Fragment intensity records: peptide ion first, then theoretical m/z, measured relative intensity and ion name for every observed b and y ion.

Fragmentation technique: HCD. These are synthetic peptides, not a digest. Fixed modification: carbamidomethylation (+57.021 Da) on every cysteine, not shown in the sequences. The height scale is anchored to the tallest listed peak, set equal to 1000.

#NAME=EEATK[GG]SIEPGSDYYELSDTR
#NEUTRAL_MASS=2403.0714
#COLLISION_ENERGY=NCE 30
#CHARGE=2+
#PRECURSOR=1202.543
|mz|Relative|Ion|
|:-:|:-:|:-:|
|175.119|30|y1|
|259.092|30|b2|
|276.167|360|y2|
|330.130|40|b3|
|391.194|30|y3|
|431.177|30|b4|
|478.226|110|y4|
|591.310|110|y5|
|720.352|90|y6|
|760.347|60|b6|
|761.339|20|b13(2+)|
|873.431|60|b7|
|883.416|70|y7|
|987.458|50|y16(2+)|
|1002.474|170|b8|
|1037.982|20|y17(2+)|
|1046.479|140|y8|
|1064.963|10|b18(2+)|
|1073.500|20|y18(2+)|
|1161.506|50|y9|
|1248.538|30|y10|
|1305.559|60|y11|
|1402.612|1000|y12|
|1531.655|260|y13|
|1644.739|90|y14|
|1731.771|170|y15|
$$$$

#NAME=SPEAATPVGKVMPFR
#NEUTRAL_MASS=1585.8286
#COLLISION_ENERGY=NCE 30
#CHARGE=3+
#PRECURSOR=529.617
|mz|Relative|Ion|
|:-:|:-:|:-:|
|175.119|250|y1|
|185.092|515|b2|
|314.135|294|b3|
|385.172|118|b4|
|389.226|29|y6(2+)|
|417.736|191|y7(2+)|
|419.240|382|y3|
|456.209|103|b5|
|467.271|29|y8(2+)|
|515.797|970|y9(2+)|
|550.281|368|y4|
|557.257|103|b6|
|566.321|412|y10(2+)|
|601.839|265|y11(2+)|
|637.358|1000|y12(2+)|
|649.349|441|y5|
|701.879|941|y13(2+)|
|750.406|44|y14(2+)|
|777.444|88|y6|
|834.465|441|y7|
|933.534|118|y8|
|1030.587|382|y9|
$$$$

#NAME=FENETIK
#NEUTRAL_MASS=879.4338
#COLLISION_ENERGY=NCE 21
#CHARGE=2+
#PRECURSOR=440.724
|mz|Relative|Ion|
|:-:|:-:|:-:|
|147.113|100|y1|
|260.197|30|y2|
|277.118|450|b2|
|361.245|40|y3|
|391.161|30|b3|
|490.287|50|y4|
|520.204|20|b4|
|604.330|1000|y5|
|621.251|20|b5|
|733.373|420|y6|
$$$$

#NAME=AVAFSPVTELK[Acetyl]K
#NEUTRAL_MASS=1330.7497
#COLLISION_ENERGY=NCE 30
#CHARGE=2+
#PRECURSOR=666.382
|mz|Relative|Ion|
|:-:|:-:|:-:|
|147.113|40|y1|
|171.113|580|b2|
|242.150|610|b3|
|317.218|260|y2|
|389.218|70|b4|
|428.761|390|y7(2+)|
|430.302|180|y3|
|472.277|190|y8(2+)|
|476.250|100|b5|
|559.345|80|y4|
|581.329|20|y10(2+)|
|660.393|300|y5|
|759.461|70|y6|
|856.514|1000|y7|
|943.546|610|y8|
|1090.614|270|y9|
|1161.651|290|y10|
$$$$

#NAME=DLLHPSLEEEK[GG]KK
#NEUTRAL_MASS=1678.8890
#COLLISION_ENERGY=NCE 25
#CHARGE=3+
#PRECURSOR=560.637
|mz|Relative|Ion|
|:-:|:-:|:-:|
|147.113|30|y1|
|229.118|350|b2|
|259.176|40|y3(2+)|
|275.208|10|y2|
|323.698|20|y4(2+)|
|342.202|50|b3|
|388.219|90|y5(2+)|
|388.719|30|b7(2+)|
|452.740|20|y6(2+)|
|453.240|20|b8(2+)|
|479.261|200|b4|
|517.346|40|y3|
|552.798|20|y8(2+)|
|601.325|1000|y9(2+)|
|663.346|10|b6|
|669.854|660|y10(2+)|
|703.352|20|b11(2+)|
|726.396|370|y11(2+)|
|767.399|10|b12(2+)|
|775.431|50|y5|
|776.430|50|b7|
|904.473|20|y6|
|905.473|60|b8|
|1034.515|20|b9|
|1104.589|20|y8|
|1201.642|40|y9|
$$$$

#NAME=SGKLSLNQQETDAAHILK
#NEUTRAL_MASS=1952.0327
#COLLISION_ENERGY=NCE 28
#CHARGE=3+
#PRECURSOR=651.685
|mz|Relative|Ion|
|:-:|:-:|:-:|
|147.113|500|y1|
|260.197|222|y2|
|273.156|222|b3|
|350.703|111|b7(2+)|
|373.281|111|y3|
|386.240|389|b4|
|414.732|444|b8(2+)|
|434.748|111|y8(2+)|
|473.272|333|b5|
|478.762|111|b9(2+)|
|543.283|278|b10(2+)|
|581.377|167|y5|
|586.356|389|b6|
|684.349|222|y12(2+)|
|700.399|222|b7|
|767.441|444|y7|
|784.407|222|y14(2+)|
|790.887|111|b15(2+)|
|828.457|222|b8|
|840.949|278|y15(2+)|
|847.429|222|b16(2+)|
|868.489|1000|y8|
|997.531|722|y9|
|1125.590|278|y10|
$$$$